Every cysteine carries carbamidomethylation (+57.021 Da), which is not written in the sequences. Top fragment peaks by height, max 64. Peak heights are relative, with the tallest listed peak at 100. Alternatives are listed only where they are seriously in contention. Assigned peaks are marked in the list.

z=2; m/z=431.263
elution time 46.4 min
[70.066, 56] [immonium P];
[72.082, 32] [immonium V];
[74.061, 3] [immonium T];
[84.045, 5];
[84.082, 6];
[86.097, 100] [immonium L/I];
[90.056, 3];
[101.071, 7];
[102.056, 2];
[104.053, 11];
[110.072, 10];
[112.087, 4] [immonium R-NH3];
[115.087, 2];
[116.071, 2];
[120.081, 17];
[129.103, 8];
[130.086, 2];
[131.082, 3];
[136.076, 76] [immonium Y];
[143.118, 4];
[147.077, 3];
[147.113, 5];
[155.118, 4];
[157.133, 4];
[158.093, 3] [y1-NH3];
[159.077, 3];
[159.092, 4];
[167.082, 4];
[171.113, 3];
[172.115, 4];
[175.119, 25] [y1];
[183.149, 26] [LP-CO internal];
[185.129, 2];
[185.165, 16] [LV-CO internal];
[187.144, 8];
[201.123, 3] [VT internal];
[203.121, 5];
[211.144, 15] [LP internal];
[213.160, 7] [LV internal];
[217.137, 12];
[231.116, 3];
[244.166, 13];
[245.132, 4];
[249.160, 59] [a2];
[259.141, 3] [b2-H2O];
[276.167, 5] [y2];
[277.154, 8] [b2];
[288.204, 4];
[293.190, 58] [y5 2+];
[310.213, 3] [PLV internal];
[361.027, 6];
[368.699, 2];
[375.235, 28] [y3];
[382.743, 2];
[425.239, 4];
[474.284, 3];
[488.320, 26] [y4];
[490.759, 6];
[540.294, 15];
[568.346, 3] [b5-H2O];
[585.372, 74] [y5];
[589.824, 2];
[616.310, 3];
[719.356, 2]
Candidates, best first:
1. YLPLVTR (98%)
Molecular formula: C41H68N10O10 | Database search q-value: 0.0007 | From protein: Polyketide TA biosynthesis protein TaF (taF, Q1D5E8) | Protein's organism: Myxococcus xanthus

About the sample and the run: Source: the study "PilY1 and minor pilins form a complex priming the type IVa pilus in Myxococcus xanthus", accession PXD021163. Sample source (organism): Myxococcus xanthus DK 1622. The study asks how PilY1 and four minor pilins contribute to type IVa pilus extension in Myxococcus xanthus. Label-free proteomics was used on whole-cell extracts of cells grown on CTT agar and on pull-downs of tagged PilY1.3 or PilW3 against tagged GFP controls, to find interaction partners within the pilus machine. Cells lysed in 2% SLS at 95 °C, reduced (TCEP), alkylated (iodoacetamide), acetone precipitated, trypsin digested, C18 desalted; nanoLC C18 120 min gradient on Q Exactive Plus, data-dependent MS/MS, label-free quantification (iBAQ). Recorded for this sample: strain: DK1622 derivative. Cleavage enzyme: trypsin.